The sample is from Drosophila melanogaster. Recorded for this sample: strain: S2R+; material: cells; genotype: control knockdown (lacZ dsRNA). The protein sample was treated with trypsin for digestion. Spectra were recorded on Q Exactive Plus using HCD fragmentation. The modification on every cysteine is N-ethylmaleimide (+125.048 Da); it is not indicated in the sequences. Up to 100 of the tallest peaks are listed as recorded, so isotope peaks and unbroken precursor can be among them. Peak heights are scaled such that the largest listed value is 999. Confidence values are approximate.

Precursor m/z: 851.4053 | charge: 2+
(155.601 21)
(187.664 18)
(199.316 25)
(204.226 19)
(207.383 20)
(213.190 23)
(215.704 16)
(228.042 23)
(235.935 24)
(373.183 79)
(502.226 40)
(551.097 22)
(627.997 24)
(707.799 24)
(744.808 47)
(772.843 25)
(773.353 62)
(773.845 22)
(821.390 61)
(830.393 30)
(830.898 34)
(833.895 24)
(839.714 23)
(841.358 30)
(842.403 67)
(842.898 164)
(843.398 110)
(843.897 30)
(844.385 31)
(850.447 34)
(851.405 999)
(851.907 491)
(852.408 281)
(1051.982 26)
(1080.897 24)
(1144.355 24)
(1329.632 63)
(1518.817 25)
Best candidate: RTDEPQRETGGNWR
Assignment confidence: 0.60
Neutral mass: 1700.796 Da
Annotation:
- precursor^2, 851.405
- precursor^2 M+1, 851.907
- precursor^2 M+2, 852.408
- precursor-NH3^2, 842.898
- precursor-NH3^2 M+1, 843.398
- b3, 373.183
- precursor-H2O^2, 842.403
- y11, 1329.632
- y13^2, 773.353
- b4, 502.226
- precursor-NH3^2 M+2, 843.897